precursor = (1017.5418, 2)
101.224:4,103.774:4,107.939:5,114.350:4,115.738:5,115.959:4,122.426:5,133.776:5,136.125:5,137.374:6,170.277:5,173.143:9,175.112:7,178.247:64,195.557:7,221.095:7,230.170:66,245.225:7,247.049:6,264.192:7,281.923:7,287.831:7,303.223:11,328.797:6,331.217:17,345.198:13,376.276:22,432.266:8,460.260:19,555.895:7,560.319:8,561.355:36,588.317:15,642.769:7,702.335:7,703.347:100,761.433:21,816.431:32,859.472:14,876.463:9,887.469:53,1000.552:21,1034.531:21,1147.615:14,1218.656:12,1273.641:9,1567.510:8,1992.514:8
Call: [TMT6plex]-TEQDLALGTDAEGQK[TMT6plex] (99%)
Modified residues: a TMT 6/10/11-plex tag on the N-terminus and a TMT 6/10/11-plex tag on K15 | Calculated monoisotopic mass: 2033.0683 Da | Matched intensity: 68% | Bonds covered: 11 of 14 | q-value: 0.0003 | Protein: Syntaxin-binding protein 3 (STXBP3, O00186) | Location: 368-382 | Protein's organism: Homo sapiens
Assignments: 230.170 tag ion, 303.223 a1, 331.217 b1, 376.276 y1, 432.266 a2, 460.260 b2, 560.319 a3, 561.355 y3, 588.317 b3, 703.347 b4, 761.433 y5, 816.431 b5, 859.472 a6, 876.463 y6, 887.469 b6, 1000.552 b7, 1034.531 y8, 1147.615 y9, 1218.656 y10, 1273.641 b10

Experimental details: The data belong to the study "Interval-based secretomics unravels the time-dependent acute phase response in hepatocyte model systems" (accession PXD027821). The sample was obtained from Homo sapiens. Conditions of this sample: material: secretome (cell culture supernatant). The sample was digested using trypsin. Note that the instrument was Q Exactive.